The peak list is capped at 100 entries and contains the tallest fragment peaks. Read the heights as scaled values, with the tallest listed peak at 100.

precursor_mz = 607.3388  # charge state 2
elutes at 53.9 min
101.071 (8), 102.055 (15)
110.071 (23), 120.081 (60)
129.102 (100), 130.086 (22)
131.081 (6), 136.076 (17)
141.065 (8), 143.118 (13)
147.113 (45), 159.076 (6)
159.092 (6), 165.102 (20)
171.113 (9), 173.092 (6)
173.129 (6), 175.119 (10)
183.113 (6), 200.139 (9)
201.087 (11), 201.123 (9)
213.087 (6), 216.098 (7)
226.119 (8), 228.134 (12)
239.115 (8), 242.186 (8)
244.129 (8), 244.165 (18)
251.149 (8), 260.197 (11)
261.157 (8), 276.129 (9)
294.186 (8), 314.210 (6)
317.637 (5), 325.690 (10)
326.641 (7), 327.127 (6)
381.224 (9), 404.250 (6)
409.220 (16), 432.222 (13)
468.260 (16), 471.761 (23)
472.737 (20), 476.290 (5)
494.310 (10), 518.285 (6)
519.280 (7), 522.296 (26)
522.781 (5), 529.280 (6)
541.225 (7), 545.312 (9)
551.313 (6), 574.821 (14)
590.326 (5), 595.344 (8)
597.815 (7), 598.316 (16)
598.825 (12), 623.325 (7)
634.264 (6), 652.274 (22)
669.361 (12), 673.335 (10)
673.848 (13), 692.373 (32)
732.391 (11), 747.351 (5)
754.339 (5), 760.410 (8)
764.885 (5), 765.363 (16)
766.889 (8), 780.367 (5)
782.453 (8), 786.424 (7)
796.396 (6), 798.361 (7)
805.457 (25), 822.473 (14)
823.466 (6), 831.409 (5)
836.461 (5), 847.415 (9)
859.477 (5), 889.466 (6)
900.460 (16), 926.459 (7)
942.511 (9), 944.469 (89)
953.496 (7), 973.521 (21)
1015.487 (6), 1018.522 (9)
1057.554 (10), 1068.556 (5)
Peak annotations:
110.071,H immonium
120.081,F immonium
129.102,y1-H2O
130.086,y1-NH3
143.118,a2
147.113,y1
171.113,b2
244.129,y2-NH3
244.165,a3
261.157,y2
381.224,a4
409.220,b4
432.222,y4
468.260,b9-H2O++
471.761,y8++
494.310,a5
522.296,b5
545.312,y5
598.825,precursor-NH3++
669.361,b6
692.373,y6
782.453,b7
805.457,y7
942.511,y8
Leading candidate: GLTHIFLGNNK
Conf.: secure
Error: +1.3 ppm; Cleavages seen: 8 of 10; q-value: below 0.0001; Observed mass: 1212.663 Da; Stretches of unproven order: G1-L2, G8-N9
Another precursor seems to contribute: FQQTM[+15.9949]ILPDNVDKEK [z=3] - y3 404.250, y4 519.280, b5 652.274, y6 732.391, b6 765.363, y7 847.415, y8 944.469, y9 1057.554

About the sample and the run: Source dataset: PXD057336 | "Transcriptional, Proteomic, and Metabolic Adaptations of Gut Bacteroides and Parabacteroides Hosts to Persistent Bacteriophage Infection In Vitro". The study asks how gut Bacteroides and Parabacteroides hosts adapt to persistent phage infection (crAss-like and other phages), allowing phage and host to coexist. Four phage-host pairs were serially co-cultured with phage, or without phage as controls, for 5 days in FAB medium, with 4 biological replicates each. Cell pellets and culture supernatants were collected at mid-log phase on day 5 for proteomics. Proteins were proteolysed with trypsin. Tandem mass spectra were obtained on Orbitrap Exploris 480 by means of HCD fragmentation.